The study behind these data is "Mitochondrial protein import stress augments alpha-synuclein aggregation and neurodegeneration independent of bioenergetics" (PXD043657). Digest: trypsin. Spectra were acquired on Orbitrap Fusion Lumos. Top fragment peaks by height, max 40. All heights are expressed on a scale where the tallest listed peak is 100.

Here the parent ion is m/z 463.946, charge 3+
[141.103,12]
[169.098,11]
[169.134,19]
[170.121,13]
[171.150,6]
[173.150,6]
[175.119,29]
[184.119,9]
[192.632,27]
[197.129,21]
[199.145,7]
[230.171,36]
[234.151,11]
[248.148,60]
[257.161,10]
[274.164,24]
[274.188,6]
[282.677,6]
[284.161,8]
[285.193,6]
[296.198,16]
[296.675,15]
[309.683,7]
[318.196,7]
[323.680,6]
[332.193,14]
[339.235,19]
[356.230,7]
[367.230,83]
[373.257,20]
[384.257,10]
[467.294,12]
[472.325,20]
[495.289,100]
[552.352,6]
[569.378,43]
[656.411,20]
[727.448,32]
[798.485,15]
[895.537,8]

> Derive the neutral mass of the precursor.
First m/z − 1.00728, then × 3: 1388.816 Da.

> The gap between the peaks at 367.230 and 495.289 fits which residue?
The distance between the peaks is 128.059, which fits the residue mass of glutamine (Q), 128.059.

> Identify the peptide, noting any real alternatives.
#1 (+229.16)-HQPAASPVVVR: very strong, 99%

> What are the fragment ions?
y1 = 175.12 | y2 = 274.19 | y3 = 373.26 | y4 = 472.33 | y5 = 569.38 | y5^2 = 285.19 | y6 = 656.41 | y7 = 727.45 | y8 = 798.49 | y9 = 895.54 | b1 = 367.23 | b1^2 = 184.12 | b2 = 495.29 | b2^2 = 248.15 | b3^2 = 296.68 | b4^2 = 332.19 | y2-NH3 = 257.16 | y3-NH3 = 356.23 | y5-NH3 = 552.35 | b4-NH3^2 = 323.68 | a1 = 339.24 | a2 = 467.29 | internal PA-CO = 141.10 | internal PA = 169.10 | internal PV-CO = 169.13 | internal VV-CO = 171.15 | internal PV = 197.13 | internal VV = 199.15 | internal SPV = 284.16 | internal PVV = 296.20 | whole tag = 230.17

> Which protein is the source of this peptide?
Myelin-associated oligodendrocyte basic protein (Mobp, Q9D2P8), residues 80 to 90.